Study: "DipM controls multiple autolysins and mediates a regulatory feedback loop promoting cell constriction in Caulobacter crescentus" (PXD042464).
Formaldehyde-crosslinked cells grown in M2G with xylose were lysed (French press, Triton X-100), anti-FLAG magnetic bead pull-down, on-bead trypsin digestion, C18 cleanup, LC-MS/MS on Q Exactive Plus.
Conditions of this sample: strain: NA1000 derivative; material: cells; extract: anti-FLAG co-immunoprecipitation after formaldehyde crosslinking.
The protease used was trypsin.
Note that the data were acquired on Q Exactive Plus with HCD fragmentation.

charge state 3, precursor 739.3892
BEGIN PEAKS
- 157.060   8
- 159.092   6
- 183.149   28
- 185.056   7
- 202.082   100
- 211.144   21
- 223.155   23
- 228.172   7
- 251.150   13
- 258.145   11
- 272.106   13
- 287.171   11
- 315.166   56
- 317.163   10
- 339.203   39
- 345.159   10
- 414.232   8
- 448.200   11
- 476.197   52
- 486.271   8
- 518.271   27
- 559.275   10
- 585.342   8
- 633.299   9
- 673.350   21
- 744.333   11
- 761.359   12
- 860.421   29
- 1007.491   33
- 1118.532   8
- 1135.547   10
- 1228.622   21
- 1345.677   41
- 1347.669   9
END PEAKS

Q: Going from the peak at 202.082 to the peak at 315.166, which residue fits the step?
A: For a gap of 113.084, the match is leucine or isoleucine (L/I), with residue mass 113.084.

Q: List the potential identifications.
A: SNLVGMGVLPLQFVQDGWQK - 99%

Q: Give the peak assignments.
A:
ion	m/z
immonium W	159.092
int(LP-CO)	183.149
b2-NH3	185.056
b2	202.082
int(LP)	211.144
y2-NH3	258.145
a3	287.171
b3	315.166
int(PLQ)	339.203
int(VGMG)	345.159
b4	414.232
int(PLQF)	486.271
y4	518.271
y9-H2O²⁺	559.275
int(PLQFV)	585.342
y5	633.299
y11²⁺	673.350
y6-NH3	744.333
y6	761.359
y7	860.421
y8	1007.491
y9-NH3	1118.532
y9	1135.547
y11	1345.677

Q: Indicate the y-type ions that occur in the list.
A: y4, y5, y6, y7, y8, y9 and y11.

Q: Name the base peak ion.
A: The signal at m/z 202.082 corresponds to b2, namely the first 2 residues (SN), charge 1+.

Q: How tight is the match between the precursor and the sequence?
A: A theoretical m/z of 739.3893 puts the error at -0.1 ppm.